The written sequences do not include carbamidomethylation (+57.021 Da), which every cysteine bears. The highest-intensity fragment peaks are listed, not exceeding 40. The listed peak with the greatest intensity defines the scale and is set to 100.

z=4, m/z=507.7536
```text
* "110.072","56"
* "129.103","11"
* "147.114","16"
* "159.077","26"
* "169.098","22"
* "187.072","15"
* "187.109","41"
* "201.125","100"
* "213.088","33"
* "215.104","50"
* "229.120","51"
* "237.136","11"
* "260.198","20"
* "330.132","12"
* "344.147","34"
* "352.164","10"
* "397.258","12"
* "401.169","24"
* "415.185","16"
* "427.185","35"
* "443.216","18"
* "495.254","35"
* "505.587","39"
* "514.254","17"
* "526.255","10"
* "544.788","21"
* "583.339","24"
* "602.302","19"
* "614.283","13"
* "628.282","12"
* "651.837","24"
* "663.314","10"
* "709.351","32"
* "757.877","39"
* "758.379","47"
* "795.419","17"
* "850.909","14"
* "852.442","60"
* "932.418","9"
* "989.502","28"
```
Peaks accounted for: 147.114 -> y1, 260.198 -> y2, 397.258 -> y3, 583.339 -> y4, 795.419 -> y6, 852.442 -> y7, 989.502 -> y8, 495.254 -> y8^2+, 544.788 -> y9^2+, 602.302 -> y10^2+, 651.837 -> y11^2+, 709.351 -> y12^2+, 757.877 -> y13^2+, 505.587 -> y13^3+, 850.909 -> y15^2+, 215.104 -> b2, 443.216 -> b4, 514.254 -> b5, 129.103 -> y1-H2O, 187.109 -> a2, 159.077 -> int(DA-CO), 169.098 -> int(AP), 187.072 -> int(DA), 201.125 -> int(DI-CO), 213.088 -> int(PD), 229.120 -> int(DI), 237.136 -> int(VH), 330.132 -> int(DVD), 344.147 -> int(DID), 352.164 -> int(DVH), 415.185 -> int(DIDA), 427.185 -> int(PDVD), 526.255 -> int(PDVDV), 663.314 -> int(PDVDVH), 110.072 -> imm(H), 758.379 -> y13^2+ 13C
Interpretation: VDIDAPDVDVHGPDWHLK
Match probability: 0.70
Alternatives: VDIN[Deamidated]APDVDVHGPDWHLK 0.20
Different peptides fit this precursor.
Observed mass: 2026.985 Da

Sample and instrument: The sample derives from Homo sapiens. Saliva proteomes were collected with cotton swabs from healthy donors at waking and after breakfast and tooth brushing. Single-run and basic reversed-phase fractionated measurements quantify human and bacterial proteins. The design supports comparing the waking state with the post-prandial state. The sample: material: saliva; clinical group: healthy. Digestion protease: trypsin. Fragmentation = HCD.